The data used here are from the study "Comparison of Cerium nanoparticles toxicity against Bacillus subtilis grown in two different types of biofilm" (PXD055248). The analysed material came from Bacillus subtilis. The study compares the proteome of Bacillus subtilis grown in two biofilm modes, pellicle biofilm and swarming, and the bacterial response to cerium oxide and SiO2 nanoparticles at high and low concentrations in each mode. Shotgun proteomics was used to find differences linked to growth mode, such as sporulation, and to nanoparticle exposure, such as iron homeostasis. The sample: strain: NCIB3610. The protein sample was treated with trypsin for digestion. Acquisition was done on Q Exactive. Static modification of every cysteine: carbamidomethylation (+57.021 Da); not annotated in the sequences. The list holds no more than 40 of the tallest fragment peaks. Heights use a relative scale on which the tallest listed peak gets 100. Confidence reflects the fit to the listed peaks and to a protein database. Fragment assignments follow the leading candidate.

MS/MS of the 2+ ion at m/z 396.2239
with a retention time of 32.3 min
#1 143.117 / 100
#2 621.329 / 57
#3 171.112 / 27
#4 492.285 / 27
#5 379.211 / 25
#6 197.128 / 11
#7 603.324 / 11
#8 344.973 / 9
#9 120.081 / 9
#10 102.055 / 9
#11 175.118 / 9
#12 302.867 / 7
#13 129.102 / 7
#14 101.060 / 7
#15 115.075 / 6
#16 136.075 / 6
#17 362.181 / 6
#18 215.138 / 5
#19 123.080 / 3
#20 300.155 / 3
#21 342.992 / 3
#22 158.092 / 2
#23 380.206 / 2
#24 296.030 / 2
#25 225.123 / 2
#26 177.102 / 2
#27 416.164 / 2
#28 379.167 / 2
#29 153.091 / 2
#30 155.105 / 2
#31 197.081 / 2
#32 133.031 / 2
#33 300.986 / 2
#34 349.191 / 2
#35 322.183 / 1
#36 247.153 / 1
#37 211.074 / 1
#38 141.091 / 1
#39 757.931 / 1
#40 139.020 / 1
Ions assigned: 175.118 -> y1 +R; 322.183 -> y2 +F; 379.211 -> y3 +G; 492.285 -> y4 +I; 621.329 -> y5 +E; 171.112 -> b2 +GI; 300.155 -> b3 +E; 158.092 -> y1-17; 362.181 -> y3-17; 603.324 -> y5-18; 143.117 -> a2; 102.055 -> imm(E); 120.081 -> imm(F)
Rank 1: GIEIGFR
ID confidence: 99%
Formula: C36H58N10O10
Precursor mass error: -0.6 ppm
Backbone bonds with an ion: 5 of 6
Species: Bacillus subtilis
Residues whose order the peaks leave open: G1-I2